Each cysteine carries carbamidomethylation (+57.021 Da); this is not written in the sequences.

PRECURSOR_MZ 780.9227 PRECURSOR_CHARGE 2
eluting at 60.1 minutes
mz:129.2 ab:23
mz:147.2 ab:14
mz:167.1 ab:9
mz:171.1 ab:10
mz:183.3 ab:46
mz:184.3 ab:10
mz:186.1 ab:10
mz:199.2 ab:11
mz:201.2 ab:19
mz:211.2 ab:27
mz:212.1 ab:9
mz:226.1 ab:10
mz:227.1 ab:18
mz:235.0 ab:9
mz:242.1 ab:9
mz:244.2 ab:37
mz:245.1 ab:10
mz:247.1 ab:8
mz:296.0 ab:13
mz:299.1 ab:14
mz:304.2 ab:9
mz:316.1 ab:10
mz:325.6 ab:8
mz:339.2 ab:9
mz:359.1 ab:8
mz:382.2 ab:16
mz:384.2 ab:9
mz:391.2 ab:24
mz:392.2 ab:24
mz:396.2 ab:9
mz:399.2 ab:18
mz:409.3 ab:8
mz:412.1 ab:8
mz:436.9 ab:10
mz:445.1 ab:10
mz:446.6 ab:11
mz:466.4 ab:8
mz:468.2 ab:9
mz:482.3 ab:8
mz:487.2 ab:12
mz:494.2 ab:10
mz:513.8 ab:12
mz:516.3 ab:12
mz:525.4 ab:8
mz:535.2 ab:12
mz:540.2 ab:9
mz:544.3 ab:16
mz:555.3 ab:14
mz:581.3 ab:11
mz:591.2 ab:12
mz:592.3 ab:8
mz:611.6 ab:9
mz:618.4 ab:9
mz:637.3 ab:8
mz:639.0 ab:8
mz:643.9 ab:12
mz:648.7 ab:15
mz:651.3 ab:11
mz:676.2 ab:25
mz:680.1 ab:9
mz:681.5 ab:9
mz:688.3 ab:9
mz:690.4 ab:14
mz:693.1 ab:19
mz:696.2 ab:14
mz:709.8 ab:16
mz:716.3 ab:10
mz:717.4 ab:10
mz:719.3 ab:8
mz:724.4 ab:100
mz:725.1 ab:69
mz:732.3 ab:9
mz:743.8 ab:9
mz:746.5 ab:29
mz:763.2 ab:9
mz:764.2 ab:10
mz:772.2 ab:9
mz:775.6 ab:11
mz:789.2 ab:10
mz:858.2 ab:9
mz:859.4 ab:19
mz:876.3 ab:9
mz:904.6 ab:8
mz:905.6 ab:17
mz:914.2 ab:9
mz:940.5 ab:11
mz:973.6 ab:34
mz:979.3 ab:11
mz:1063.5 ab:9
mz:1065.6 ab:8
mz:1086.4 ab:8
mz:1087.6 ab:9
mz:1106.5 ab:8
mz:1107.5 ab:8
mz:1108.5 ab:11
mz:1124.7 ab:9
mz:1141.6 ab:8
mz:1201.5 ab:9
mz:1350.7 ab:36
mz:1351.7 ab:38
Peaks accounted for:
y1+: 147.2
a2+: 183.3
b2+: 211.2
y2-NH3+: 227.1
y2+: 244.2
y3+: 391.2
a4+: 409.3
a5+: 466.4
b5+: 494.2
y9-H2O++: 525.4
y5+: 591.2
y6+: 690.4
y13++: 724.4
y8+: 904.6
y10-NH3+: 1107.5
y10+: 1124.7
y12+: 1350.7
y12+ isotope: 1351.7
Candidates, best first:
#1 IPPEGYDVVTVFPK [99%]
Modifications: none
Molecular formula: C75H113N15O21
Monoisotopic mass: 1559.8235 Da
Cleavages seen: 10 of 13
Observed mass: 1559.831 Da

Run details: Species: Sus scrofa domesticus. Sample conditions: strain: Duroc; material: seminal plasma extracellular vesicles; method: nano-LC C18, Orbitrap Fusion Lumos, positive mode, data-dependent acquisition. Proteins were proteolysed with trypsin. The technique used to fragment the peptides was HCD. Fragments were measured at unit resolution, so match them within 0.5 m/z.